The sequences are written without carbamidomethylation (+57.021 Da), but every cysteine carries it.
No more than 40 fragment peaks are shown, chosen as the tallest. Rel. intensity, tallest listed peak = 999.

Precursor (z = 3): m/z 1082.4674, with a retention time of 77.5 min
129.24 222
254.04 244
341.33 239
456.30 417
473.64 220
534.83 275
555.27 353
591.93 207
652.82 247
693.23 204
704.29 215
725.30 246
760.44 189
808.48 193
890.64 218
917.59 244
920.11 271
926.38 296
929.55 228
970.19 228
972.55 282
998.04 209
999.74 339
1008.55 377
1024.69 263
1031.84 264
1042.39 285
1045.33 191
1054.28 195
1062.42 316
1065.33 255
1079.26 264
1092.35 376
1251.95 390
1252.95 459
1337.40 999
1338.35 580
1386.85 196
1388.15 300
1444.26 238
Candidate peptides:
- ETGADVGLGFDGDGDRCGVVDDEGEEIFADK isolated at M+1 - long shot, 35%
Labelled peaks:
129.24 222 y1-H2O
254.04 244 unknown
341.33 239 unknown
456.30 417 b5-H2O
473.64 220 unknown
534.83 275 unknown
555.27 353 b6-H2O
591.93 207 unknown
652.82 247 unknown
693.23 204 unknown
704.29 215 unknown
725.30 246 b8-H2O
760.44 189 unknown
808.48 193 unknown
890.64 218 b18 2+
917.59 244 unknown
920.11 271 y16 2+
926.38 296 unknown
929.55 228 b10-H2O
970.19 228 unknown
972.55 282 unknown
998.04 209 unknown
999.74 339 unknown
1008.55 377 unknown
1024.69 263 unknown
1031.84 264 unknown
1042.39 285 unknown
1045.33 191 unknown
1054.28 195 unknown
1062.42 316 b11
1065.33 255 unknown
1079.26 264 unknown
1092.35 376 y20 2+
1251.95 390 y23 2+
1252.95 459 b25-H2O 2+
1337.40 999 unknown
1338.35 580 unknown
1386.85 196 unknown
1388.15 300 unknown
1444.26 238 unknown

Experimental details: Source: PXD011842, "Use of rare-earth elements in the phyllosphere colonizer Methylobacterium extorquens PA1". Organism: Methylorubrum extorquens PA1. The sample was digested using trypsin. Instrument: Orbitrap Fusion; fragmentation: HCD. Fragment m/z values are accurate only to about 0.5.